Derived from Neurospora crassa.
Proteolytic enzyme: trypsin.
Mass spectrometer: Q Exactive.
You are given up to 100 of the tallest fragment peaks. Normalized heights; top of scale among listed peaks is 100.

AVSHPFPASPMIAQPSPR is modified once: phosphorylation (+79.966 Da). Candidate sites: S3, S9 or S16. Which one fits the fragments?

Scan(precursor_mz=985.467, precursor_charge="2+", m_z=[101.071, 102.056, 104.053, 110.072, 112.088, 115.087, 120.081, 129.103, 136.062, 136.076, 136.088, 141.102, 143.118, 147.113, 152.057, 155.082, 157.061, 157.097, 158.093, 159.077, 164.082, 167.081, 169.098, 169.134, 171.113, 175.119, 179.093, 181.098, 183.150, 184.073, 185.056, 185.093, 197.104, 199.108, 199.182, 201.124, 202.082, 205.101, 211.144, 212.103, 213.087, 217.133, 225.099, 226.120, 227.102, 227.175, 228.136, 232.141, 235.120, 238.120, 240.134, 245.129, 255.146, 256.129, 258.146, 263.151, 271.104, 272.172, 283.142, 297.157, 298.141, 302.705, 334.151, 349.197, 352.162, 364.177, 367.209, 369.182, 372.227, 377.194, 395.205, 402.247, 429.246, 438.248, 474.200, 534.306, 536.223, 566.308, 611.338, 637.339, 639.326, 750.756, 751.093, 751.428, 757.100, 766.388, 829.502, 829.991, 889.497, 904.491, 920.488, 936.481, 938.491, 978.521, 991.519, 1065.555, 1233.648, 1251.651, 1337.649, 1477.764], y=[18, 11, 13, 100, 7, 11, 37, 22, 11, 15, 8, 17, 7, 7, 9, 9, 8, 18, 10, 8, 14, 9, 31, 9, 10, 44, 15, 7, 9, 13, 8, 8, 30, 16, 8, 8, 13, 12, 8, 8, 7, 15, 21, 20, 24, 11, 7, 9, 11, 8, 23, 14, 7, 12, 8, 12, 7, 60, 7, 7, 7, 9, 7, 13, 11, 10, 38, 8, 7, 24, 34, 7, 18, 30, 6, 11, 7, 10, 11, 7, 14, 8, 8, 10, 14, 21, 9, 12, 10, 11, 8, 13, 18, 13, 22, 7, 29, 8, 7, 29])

Modification site S16, peptide AVSHPFPASPMIAQPS[+79.9663]PR. It is S16, and not S9, that fits y4 at 536.223 and b15(2+) at 766.388. There is a fit between b4 at 395.205, b6 at 639.326 and b15(2+) at 766.388 and S16, and none between b4 at 395.205, b6 at 639.326 and b15(2+) at 766.388 and S3.

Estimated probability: 0.99
Fragment assignments:
110.072: Imm-H
272.172: y2
175.119: y1
367.209: a4
120.081: Imm-F
395.205: b4
438.248: y4-98
1477.764: y14-98
1233.648: y12-98
377.194: b4-18
240.134: b3-18
766.388: b15(2+)
101.071: Imm-Q
639.326: b6
978.521: y9-98
104.053: Imm-M
936.481: precursor-98(2+)
256.129: int. PAS
158.093: y1-17
171.113: b2
566.308: y5-98
258.146: b3
238.120: int. PAS-18
297.157: int. AQP
112.088: Imm-R-17
1065.555: y10-98
143.118: a2
536.223: y4
637.339: y6-98
255.146: y2-17